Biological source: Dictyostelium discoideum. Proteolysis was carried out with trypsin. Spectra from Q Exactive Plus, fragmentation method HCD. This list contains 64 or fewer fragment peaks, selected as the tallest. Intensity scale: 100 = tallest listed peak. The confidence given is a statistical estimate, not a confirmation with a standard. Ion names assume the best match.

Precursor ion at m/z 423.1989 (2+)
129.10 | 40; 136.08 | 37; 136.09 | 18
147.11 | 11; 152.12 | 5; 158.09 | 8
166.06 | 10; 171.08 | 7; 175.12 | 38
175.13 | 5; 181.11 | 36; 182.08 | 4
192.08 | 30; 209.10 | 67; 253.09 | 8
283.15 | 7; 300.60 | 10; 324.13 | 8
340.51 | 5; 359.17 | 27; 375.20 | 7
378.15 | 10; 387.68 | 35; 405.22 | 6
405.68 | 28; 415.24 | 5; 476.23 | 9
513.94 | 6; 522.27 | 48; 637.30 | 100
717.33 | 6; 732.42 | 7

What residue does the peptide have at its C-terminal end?
R, arginine.

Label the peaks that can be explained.
| m/z | ion |
|---|---|
| 175.12 | y1 |
| 375.20 | y3 |
| 522.27 | y4 |
| 637.30 | y5 |
| 387.68 | y6++ |
| 209.10 | b2 |
| 324.13 | b3 |
| 158.09 | y1-NH3 |
| 181.11 | a2 |
| 253.09 | internal-HD |

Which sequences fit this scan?
1. AHDFAER, 99%

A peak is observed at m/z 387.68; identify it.
At m/z 387.68: y6++, corresponding to the last 6 residues (HDFAER), charge 2+.

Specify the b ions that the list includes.
b2 and b3.